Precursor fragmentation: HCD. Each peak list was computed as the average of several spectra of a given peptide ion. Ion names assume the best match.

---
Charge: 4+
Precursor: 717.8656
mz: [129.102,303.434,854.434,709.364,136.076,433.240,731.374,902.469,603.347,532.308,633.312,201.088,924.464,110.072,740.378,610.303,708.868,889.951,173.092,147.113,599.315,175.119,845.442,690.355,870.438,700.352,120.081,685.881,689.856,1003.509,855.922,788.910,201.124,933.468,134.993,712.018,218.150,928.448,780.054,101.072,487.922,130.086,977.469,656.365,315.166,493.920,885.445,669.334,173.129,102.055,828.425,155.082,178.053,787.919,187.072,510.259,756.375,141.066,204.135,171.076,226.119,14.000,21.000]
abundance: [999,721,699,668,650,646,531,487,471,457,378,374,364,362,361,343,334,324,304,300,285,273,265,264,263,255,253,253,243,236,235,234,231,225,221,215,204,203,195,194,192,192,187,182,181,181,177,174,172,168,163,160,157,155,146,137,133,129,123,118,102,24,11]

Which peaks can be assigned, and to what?
y1 = 147.113 | y2 = 218.150 | y4 = 433.240 | y5 = 532.308 | y6 = 603.347 | y8 = 845.442 | y9 = 902.469 | y10 = 1003.509 | b6 = 656.365 | b9++ = 510.259 | b11++ = 633.312 | b12++ = 689.856 | b13++ = 740.378 | b13+++ = 493.920 | b15++ = 854.434 | b16++ = 889.951 | b17++ = 933.468 | y1-H2O = 129.102 | y1-NH3 = 130.086 | y2-NH3 = 201.124 | y8-NH3 = 828.425 | y9-NH3 = 885.445 | b13-H2O++ = 731.374 | b14-H2O++ = 787.919 | b17-H2O++ = 924.464 | int. EA-CO = 173.092 | int. DA = 187.072 | int. EA = 201.088 | int. VSQ = 315.166 | Imm-Q = 101.072 | Imm-E = 102.055 | Imm-H = 110.072 | b12++ 13C = 690.355

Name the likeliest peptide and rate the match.
* KLDVEAPHEVM[+15.9949]LTIDASTGQNAVSQAK - 99%

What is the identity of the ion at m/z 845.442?
m/z 845.442 is labelled y8, which refers to the last 8 residues (QNAVSQAK), charge 1+.